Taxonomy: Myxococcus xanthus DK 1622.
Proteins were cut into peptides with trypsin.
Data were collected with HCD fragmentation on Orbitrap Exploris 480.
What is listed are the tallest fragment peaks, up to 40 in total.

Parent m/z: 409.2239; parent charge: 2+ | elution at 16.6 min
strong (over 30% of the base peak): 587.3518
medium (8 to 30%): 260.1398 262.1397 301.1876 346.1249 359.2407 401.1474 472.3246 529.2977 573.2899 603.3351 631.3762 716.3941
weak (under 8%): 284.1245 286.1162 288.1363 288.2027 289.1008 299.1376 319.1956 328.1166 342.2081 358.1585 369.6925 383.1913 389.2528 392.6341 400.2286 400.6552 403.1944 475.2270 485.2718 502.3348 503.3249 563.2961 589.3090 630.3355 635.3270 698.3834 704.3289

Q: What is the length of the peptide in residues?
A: It contains 7 residues.

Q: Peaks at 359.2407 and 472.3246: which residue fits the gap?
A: They sit 113.0839 apart, and that matches leucine or isoleucine (L/I) (residue mass 113.0841).

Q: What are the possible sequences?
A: TEDLLAR (0.95)

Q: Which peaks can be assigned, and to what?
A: 328.1166: b3-H2O | 346.1249: b3 | 358.1585: int(EDL) | 359.2407: y3 | 472.3246: y4 | 587.3518: y5 | 698.3834: y6-H2O | 716.3941: y6